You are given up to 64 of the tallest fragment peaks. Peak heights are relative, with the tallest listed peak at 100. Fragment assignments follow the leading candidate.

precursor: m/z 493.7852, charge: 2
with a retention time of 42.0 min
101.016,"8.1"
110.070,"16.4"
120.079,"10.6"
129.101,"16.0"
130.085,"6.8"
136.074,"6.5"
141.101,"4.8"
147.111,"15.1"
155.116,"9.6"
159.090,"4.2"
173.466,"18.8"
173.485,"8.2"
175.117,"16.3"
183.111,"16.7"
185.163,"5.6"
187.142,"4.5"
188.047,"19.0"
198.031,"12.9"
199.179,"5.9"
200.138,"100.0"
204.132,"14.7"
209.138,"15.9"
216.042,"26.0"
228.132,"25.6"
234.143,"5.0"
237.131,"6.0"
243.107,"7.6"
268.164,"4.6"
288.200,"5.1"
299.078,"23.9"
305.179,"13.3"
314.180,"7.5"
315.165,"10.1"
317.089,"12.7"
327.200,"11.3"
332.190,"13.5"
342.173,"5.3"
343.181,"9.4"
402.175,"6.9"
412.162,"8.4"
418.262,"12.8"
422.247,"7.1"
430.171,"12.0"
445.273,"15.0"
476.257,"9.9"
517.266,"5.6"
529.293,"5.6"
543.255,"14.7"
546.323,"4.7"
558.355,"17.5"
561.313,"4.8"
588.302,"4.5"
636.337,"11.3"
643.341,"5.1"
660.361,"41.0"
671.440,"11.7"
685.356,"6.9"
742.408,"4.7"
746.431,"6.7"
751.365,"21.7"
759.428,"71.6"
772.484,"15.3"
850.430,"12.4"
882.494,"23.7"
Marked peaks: 200.138 = a2, 759.428 = y7, 660.361 = y6, 228.132 = b2, 129.101 = y1-H2O, 147.111 = y1, 305.179 = y3, 418.262 = y4, 327.200 = b3, 130.085 = y1-NH3, 529.293 = y5-NH3, 342.173 = internal VNQ, 643.341 = y6-NH3, 546.323 = y5, 742.408 = y7-NH3
Top candidate: NLVNQLGTK
Certainty: firm, 99%
Could also be: nothing close
Calculated monoisotopic mass: 985.5556 Da
Explained intensity: 38%
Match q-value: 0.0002
Observed mass: 985.556 Da
Order taken from the database: N1-L2, G7-T8

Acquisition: Sample origin: Labeo rohita. Recorded for this sample: material: intestine tissue; treatment: vehicle (PBS injection); time: 48 hours post infection. The peptides result from digestion with trypsin. The fragmentation method was HCD, and the measurements were made on Orbitrap Fusion.